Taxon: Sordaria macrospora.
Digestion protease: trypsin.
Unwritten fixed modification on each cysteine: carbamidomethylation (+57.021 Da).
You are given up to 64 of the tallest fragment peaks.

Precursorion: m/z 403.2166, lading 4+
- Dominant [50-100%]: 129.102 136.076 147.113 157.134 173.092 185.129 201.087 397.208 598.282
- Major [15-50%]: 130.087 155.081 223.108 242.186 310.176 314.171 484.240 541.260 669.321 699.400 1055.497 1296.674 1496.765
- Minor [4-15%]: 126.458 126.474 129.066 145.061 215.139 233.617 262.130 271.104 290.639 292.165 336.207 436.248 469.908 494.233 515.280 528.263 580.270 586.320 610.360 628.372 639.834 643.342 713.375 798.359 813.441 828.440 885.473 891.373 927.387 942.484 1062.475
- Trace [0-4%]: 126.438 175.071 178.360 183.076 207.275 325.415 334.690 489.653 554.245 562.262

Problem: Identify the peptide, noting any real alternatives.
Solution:
  LAELKKEEAGGSSYK (confidence 99%)

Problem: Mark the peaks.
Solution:
* 129.066 = int AG
* 129.102 = y1-H2O
* 130.087 = y1-NH3
* 136.076 = Imm-Y
* 145.061 = int GS
* 147.113 = y1
* 157.134 = a2
* 173.092 = int AE-CO
* 175.071 = int SS
* 183.076 = int AE-H2O
* 185.129 = b2
* 201.087 = int AE
* 233.617 = y4-H2O++
* 242.186 = int LK
* 262.130 = y5-H2O++
* 290.639 = y6-H2O++
* 292.165 = y2-H2O
* 310.176 = y2
* 314.171 = b3
* 397.208 = y3
* 484.240 = y4
* 515.280 = int KKEE
* 528.263 = y10++
* 541.260 = y5
* 580.270 = y6-H2O
* 598.282 = y6
* 639.834 = y12-H2O++
* 669.321 = y7
* 713.375 = y13++
* 798.359 = y8
* 1055.497 = y10
* 1296.674 = y12
* 1496.765 = y14